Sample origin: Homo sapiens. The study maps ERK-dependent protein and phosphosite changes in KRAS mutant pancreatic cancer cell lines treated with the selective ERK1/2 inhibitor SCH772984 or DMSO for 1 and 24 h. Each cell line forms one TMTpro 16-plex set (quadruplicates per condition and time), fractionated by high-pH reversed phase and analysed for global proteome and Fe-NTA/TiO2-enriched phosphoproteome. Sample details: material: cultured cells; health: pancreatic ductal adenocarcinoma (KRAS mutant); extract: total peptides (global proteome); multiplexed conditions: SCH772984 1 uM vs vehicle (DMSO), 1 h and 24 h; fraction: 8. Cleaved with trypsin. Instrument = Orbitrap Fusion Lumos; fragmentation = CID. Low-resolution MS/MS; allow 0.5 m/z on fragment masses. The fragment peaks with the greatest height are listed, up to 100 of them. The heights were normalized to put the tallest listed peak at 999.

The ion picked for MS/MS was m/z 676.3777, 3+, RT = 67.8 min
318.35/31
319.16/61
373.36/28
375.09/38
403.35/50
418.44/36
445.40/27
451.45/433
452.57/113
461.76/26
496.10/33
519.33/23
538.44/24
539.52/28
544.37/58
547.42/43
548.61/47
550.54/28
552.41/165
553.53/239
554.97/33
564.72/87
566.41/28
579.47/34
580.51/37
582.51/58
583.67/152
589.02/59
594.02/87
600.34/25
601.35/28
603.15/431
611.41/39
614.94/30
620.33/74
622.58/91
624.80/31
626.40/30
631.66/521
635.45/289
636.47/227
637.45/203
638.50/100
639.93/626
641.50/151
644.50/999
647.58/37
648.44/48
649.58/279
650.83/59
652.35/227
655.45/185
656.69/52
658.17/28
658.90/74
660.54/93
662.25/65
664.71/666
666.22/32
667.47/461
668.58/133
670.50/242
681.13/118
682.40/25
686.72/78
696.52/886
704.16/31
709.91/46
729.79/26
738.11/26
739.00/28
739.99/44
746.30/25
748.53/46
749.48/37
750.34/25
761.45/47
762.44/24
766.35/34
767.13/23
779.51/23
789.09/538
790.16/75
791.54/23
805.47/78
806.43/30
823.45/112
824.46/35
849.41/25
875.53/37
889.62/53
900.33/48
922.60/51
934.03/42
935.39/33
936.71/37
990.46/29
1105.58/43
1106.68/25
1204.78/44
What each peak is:
m/z 451.45: y1
m/z 552.41: y2
m/z 667.47: y3
m/z 823.45: y5
m/z 922.60: y6
m/z 418.44: b1
m/z 761.45: b4
m/z 889.62: b5
m/z 990.46: b6
m/z 1105.58: b7
m/z 553.53: b7 2+
m/z 1204.78: b8
m/z 603.15: b8 2+
m/z 631.66: b9 2+
m/z 681.13: b10 2+
m/z 789.09: b12 2+
m/z 644.50: b3-H2O
m/z 594.02: b8-H2O 2+
m/z 622.58: b9-H2O 2+
m/z 670.50: p-H2O 3+
m/z 452.57: y1 iso1
m/z 668.58: y3 iso1
m/z 762.44: b4 iso1
m/z 824.46: y5 iso1
m/z 1106.68: b7 iso1
Ranked matches:
1. [TMTpro]-IN[Deamidated]EVQTDVGVDTK[TMTpro] [0.95]
Mods: a TMTpro tag on the N-terminus, deamidation on N2 and a TMTpro tag on K13 | Intensity explained: 44% | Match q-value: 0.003 | Protein: Twinfilin-1 (TWF1, Q12792) | Protein positions: 159-171 | Organism: Homo sapiens